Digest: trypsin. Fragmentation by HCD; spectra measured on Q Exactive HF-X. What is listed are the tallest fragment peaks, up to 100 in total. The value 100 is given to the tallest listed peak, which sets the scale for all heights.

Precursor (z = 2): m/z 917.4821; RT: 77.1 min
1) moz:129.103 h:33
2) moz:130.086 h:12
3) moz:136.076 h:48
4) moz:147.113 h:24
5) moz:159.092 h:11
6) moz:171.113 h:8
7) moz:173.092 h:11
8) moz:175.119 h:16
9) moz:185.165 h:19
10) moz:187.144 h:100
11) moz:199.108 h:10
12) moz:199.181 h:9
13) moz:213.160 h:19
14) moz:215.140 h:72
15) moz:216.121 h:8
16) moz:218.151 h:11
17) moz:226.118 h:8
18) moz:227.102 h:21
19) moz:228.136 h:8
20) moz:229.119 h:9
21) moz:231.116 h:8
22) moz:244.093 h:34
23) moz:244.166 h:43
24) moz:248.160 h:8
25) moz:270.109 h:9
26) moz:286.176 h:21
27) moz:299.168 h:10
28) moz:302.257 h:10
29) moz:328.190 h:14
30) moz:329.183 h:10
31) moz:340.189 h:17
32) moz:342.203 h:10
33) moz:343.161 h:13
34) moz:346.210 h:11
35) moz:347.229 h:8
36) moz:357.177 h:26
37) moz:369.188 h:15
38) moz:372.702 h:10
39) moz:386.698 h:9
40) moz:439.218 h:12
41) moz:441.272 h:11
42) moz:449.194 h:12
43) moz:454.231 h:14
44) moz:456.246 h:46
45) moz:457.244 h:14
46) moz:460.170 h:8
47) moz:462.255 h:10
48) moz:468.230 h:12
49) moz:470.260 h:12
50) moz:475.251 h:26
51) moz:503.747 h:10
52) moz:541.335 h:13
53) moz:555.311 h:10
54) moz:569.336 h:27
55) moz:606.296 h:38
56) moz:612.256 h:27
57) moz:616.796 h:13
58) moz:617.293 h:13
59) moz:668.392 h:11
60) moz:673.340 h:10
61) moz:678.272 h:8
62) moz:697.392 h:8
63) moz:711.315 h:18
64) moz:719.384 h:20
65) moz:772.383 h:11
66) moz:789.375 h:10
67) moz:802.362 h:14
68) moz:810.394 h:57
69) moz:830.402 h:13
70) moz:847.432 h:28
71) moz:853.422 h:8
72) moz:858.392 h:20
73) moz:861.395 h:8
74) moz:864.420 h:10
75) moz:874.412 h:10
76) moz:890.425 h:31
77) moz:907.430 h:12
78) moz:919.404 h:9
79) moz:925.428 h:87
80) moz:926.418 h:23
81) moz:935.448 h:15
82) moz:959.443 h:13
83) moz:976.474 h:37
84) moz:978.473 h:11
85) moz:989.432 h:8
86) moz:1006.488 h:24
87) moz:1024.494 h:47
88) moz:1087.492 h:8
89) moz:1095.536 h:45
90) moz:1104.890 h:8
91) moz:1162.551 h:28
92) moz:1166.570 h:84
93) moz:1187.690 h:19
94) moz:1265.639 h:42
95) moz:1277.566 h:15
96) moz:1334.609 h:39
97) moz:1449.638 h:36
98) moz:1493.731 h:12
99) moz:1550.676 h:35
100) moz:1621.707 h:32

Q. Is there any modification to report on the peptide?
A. Yes. Reportable: deamidation on N10.

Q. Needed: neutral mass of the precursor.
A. In daltons, 1832.950, from (m/z − 1.00728) × 2.

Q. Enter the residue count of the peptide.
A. The peptide is 18 residues long.

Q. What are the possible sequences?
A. LVQDLVAAVN[Deamidated]GFGSDVTK
Chance of being right: 0.99

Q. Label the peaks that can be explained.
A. [(147.113, "y1"), (248.160, "y2"), (347.229, "y3"), (462.255, "y4"), (810.394, "y8"), (925.428, "y9"), (1024.494, "y10"), (1095.536, "y11"), (1166.570, "y12"), (1265.639, "y13"), (1493.731, "y15"), (213.160, "b2"), (456.246, "b4"), (569.336, "b5"), (668.392, "b6"), (129.103, "y1-H2O"), (130.086, "y1-NH3"), (1006.488, "y10-H2O"), (503.747, "y10-H2O++"), (439.218, "b4-NH3"), (185.165, "a2"), (541.335, "a5"), (343.161, "internal VQD"), (357.177, "internal QDL")]